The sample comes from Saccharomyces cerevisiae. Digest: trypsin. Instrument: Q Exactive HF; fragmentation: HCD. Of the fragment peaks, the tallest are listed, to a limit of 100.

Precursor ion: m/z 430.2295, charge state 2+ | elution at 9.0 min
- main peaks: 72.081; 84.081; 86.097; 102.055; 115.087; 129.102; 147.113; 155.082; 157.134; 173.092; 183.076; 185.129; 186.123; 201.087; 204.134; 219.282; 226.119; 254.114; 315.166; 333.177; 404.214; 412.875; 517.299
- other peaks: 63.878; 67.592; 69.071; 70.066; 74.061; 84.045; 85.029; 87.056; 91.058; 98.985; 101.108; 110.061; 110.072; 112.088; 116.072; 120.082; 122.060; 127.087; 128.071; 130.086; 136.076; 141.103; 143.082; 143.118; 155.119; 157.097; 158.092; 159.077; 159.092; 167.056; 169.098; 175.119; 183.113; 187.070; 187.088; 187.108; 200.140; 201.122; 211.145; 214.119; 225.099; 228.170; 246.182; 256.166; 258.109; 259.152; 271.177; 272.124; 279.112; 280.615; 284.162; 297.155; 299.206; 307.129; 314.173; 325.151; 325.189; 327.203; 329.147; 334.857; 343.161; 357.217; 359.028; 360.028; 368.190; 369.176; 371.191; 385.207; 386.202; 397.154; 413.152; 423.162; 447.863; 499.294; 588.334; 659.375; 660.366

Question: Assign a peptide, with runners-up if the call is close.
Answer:
1) EAAAIAEGK (99%)

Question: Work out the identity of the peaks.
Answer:
y1	147.11
y2	204.13
y3	333.18
y4	404.21
y5	517.30
y5^2+	259.15
y6	588.33
y7	659.38
b2	201.09
b3	272.12
b4	343.16
y1-18	129.10
y1-17	130.09
y2-18	186.12
y2-17	187.11
y3-18	315.17
y4-18	386.20
b2-18	183.08
b3-18	254.11
b4-18	325.15
a1	102.06
a2	173.09
AA-28 internal	115.09
AA internal	143.08
AI-28 internal	157.13
EG-28 internal	159.08
AI internal	185.13
EG internal	187.07
AAA internal	214.12
AAI internal	256.17
AEG internal	258.11
IAE internal	314.17
AAAI internal	327.20
IAEG internal	371.19
AIAE internal	385.21
immonium E-18	84.05
immonium K-17	84.08
immonium L/I	86.10
immonium K	101.11